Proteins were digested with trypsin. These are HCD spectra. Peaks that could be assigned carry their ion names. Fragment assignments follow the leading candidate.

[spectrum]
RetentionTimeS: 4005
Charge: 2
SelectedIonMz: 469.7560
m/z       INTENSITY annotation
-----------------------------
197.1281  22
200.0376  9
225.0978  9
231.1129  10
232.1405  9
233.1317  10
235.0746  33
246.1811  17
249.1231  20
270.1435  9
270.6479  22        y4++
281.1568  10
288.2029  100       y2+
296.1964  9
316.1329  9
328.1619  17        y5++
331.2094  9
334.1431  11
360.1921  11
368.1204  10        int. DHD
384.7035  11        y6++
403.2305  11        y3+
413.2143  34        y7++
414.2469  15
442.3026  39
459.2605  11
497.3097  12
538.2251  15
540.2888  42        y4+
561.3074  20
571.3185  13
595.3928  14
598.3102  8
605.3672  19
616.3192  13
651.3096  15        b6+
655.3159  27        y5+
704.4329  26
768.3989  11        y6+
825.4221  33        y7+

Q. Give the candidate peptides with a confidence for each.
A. LGLDHDIR
ID confidence: 99%
Other possibilities: none

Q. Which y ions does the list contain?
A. y2, y3, y4, y5, y6 and y7.

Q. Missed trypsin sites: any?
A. None present.

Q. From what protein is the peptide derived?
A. Peptidase, M16 family (CT1548, Q8KC77), residues 887 to 894.